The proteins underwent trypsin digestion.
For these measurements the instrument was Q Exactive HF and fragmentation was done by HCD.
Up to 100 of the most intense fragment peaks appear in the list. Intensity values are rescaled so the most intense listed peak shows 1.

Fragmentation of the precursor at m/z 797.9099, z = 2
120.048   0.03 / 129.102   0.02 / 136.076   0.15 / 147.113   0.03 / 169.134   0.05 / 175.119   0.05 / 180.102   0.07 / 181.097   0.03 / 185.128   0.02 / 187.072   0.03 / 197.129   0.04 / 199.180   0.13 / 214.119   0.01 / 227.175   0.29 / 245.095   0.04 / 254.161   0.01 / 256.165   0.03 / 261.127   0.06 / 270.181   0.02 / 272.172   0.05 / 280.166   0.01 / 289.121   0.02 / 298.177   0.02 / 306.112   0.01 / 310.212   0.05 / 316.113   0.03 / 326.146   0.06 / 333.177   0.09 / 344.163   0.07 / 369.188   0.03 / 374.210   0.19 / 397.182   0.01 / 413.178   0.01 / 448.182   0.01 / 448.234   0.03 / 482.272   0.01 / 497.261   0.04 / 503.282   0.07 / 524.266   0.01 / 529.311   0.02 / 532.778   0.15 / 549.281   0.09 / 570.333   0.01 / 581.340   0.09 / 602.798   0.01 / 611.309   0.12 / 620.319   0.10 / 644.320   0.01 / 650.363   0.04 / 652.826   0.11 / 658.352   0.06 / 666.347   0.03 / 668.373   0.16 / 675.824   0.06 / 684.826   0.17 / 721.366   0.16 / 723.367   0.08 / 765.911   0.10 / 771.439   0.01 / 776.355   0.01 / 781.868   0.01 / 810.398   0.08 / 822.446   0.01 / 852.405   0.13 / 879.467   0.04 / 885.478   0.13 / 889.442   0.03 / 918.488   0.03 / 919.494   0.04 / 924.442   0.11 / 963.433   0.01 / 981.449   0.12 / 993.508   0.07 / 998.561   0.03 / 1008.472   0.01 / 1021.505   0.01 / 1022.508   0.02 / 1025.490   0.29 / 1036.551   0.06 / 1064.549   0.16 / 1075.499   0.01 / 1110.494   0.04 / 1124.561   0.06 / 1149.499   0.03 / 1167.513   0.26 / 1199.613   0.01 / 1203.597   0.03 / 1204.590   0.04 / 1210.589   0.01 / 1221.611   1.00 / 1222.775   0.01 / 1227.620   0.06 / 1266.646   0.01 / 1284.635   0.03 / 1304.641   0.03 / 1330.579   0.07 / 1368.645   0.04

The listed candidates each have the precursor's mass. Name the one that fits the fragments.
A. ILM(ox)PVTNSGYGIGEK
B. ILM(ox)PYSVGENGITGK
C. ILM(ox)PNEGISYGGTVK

(A)
How many b and y ions match? 16 for A, 9 for B and 8 for C.

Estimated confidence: 99%
Explained peaks: 129.10 -> y1-H2O | 136.08 -> immonium Y | 147.11 -> y1 | 169.13 -> int. PV-CO | 187.07 -> int. GE | 197.13 -> int. PV | 199.18 -> a2 | 227.18 -> b2 | 245.10 -> int. M(ox)P | 261.13 -> int. LM(ox) | 280.17 -> int. PVT-H2O | 298.18 -> int. PVT | 310.21 -> b3-CH4SO | 333.18 -> y3 | 344.16 -> int. M(ox)PV | 374.21 -> b3 | 503.28 -> y5 | 570.33 -> b5 | 602.80 -> y12-NH3^2+ | 611.31 -> y12^2+ | 652.83 -> y13-CH4SO^2+ | 666.35 -> y6 | 675.82 -> y13-H2O^2+ | 684.83 -> y13^2+ | 723.37 -> y7 | 765.91 -> precursor-CH4SO^2+ | 810.40 -> y8 | 924.44 -> y9 | 1008.47 -> y10-NH3 | 1025.49 -> y10 | 1124.56 -> y11 | 1203.60 -> y12-H2O | 1204.59 -> y12-NH3 | 1221.61 -> y12 | 1304.64 -> y13-CH4SO | 1368.65 -> y13
Apparently also in the isolation window: RPDIVSPGGNAYGEEMTATC(cam)LR/3 at m/z 798.71, with 175.12 -> y1 | 254.16 -> b2 | 369.19 -> b3 | 448.23 -> y3 | 482.27 -> b4 | 549.28 -> y4 | 581.34 -> b5 | 620.32 -> y5 | 668.37 -> b6 | 721.37 -> y6 | 822.45 -> b8 | 852.41 -> y7 | 879.47 -> b9 | 981.45 -> y8 | 993.51 -> b10 | 1064.55 -> b11 | 1110.49 -> y9 | 1167.51 -> y10 | 1284.64 -> b13 | 1330.58 -> y11